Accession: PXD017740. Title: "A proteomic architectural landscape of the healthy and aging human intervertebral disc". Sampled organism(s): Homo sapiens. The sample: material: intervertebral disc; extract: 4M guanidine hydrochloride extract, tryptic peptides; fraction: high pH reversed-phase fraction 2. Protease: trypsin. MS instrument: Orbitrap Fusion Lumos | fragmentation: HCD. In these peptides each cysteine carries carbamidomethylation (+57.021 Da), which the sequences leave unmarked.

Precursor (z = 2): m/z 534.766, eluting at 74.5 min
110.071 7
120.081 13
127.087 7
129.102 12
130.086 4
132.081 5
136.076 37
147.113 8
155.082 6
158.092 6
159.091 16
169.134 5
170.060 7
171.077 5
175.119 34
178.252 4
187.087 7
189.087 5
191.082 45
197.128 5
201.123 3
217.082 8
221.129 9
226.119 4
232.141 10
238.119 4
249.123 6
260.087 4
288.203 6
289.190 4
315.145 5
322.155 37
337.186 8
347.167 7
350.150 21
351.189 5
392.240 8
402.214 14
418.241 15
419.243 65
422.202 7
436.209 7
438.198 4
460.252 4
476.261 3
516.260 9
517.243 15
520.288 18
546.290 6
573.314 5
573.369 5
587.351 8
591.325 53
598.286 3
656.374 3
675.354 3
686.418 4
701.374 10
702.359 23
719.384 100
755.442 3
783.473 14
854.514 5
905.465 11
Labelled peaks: 175.119 -> y(1) +R | 419.243 -> y(3) +PF | 520.288 -> y(4) +T | 591.325 -> y(5) +A | 719.384 -> y(6) +Q | 905.465 -> y(7) +W | 350.150 -> b(2) +YW | 158.092 -> y(1)-NH3 | 402.214 -> y(3)-NH3 | 573.314 -> y(5)-H2O | 701.374 -> y(6)-H2O | 702.359 -> y(6)-NH3 | 351.189 -> y(6)-H2O²⁺ | 322.155 -> a(2) | 315.145 -> internal WQ | 120.081 -> imm. F | 136.076 -> imm. Y | 159.091 -> imm. W
Candidate peptides:
* YWQATPFR, 99%
Molecular formula: C52H69N13O12
Monoisotopic mass: 1067.5189 Da
Bond coverage: 6 of 7
Precursor neutral mass: 1067.517 Da
Termini: one end was not made by the enzyme
Order not shown by the fragments: P6-F7